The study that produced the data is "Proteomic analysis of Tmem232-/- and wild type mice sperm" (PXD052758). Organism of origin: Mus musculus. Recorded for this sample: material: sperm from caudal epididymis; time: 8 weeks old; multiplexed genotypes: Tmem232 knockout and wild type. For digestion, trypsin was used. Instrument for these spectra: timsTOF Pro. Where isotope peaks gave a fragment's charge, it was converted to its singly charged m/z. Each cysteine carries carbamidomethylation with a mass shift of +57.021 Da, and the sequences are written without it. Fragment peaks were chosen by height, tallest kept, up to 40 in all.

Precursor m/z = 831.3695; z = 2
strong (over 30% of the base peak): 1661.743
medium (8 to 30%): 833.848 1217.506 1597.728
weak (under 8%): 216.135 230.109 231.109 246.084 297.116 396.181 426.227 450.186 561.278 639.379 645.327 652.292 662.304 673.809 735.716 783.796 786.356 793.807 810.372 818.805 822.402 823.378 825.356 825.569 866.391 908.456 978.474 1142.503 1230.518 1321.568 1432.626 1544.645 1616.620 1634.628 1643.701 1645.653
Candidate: TQSKPEDEADEWAR [90%]
Modified residues: none | Formula: C69H104N20O28 | Monoisotopic mass: 1660.7329 Da | Precursor error: -5.1 ppm | Bond coverage: 5 of 13 | Protein: LIM domain-binding protein 3 (Ldb3, Q9JKS4) | Residues: 249-262 | Taxon: Mus musculus | Residues the ladder does not order: T1-Q2, S3-K4, P5-D7, E8-D10, W12-R14
Labelled peaks:
  561.278 y4
  1217.506 y10
  1432.626 y12
  230.109 b2
  786.356 b7
  1230.518 b11
  1661.743 precursor